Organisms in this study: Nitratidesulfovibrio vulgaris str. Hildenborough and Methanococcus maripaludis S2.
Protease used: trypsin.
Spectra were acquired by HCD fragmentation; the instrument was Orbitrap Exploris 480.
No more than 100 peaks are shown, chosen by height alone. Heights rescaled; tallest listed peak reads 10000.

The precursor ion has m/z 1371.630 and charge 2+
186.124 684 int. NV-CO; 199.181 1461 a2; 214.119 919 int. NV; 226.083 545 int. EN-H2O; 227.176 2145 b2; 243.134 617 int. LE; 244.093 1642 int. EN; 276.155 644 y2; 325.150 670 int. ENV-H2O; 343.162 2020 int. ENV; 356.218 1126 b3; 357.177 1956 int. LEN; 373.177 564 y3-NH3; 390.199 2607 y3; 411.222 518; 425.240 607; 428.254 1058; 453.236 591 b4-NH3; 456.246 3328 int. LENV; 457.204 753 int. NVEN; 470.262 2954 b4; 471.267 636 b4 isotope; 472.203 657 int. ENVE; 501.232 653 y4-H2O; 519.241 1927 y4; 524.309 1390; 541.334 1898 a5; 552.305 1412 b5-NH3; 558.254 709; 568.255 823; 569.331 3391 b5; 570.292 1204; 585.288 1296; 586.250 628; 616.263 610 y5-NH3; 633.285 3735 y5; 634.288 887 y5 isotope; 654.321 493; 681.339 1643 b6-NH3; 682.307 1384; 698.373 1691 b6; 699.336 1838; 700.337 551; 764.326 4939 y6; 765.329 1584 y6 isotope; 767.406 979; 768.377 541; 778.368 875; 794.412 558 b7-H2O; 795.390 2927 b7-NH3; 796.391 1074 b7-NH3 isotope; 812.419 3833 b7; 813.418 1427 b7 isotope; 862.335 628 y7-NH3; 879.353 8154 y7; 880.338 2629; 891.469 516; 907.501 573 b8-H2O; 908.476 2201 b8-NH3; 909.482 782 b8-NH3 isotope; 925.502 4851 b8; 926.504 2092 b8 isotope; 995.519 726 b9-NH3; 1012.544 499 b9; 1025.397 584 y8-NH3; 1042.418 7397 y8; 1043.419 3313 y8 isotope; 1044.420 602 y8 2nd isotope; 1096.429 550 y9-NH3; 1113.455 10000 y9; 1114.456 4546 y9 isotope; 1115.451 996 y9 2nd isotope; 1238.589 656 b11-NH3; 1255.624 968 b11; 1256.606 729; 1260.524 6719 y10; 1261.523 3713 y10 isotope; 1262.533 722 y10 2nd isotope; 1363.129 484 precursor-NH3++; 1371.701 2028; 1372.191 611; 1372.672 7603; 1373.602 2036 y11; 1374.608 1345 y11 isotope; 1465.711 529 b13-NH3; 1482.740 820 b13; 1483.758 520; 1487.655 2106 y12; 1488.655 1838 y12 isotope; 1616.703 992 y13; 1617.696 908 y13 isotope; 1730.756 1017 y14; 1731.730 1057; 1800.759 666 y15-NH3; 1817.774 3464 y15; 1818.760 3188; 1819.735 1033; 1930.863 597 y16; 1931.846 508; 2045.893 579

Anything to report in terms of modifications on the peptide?
Negative.

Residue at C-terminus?
Lysine (K)

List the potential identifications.
ILENVENISNENLFAYDMNENEK - almost certain

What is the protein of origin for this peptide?
Arginine--tRNA ligase (argS, Q6LYG5, Methanococcus maripaludis), residues 461 to 483.

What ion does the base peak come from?
The m/z 1113.455 peak is y9, meaning the last 9 residues (AYDMNENEK), charge 1+.

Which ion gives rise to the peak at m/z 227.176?
The peak at m/z 227.176 comes from b2, that is, the first 2 residues (IL), charge 1+.